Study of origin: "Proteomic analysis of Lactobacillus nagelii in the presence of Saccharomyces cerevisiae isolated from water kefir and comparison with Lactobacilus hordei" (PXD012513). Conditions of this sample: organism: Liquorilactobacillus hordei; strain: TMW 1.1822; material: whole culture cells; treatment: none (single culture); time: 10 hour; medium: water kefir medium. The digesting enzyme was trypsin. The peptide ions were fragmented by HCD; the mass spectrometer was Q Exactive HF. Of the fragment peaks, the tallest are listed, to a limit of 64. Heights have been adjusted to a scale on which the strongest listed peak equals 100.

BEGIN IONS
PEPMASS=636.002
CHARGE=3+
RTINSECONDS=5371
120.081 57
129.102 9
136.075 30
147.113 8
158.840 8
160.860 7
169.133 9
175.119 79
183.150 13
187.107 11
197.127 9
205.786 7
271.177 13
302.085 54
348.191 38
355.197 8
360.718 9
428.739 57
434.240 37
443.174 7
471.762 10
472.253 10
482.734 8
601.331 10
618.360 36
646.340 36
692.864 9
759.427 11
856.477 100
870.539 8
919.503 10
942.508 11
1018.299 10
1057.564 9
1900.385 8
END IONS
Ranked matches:
* PEKFVFTSNPIEQLEK: 90%
Share of listed intensity explained: 45% | Bond coverage: 7 of 15 | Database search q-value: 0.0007 | From protein: Flavocytochrome c (BSQ49_00605, A0A3S6QLQ7)
Fragment assignments:
ion	m/z
y1	147.113
y5	646.340
y6	759.427
y7	856.477
y7++	428.739
y9	1057.564
b3	355.197
b5	601.331
y1-H2O	129.102
int VFT	348.191
Imm-F	120.081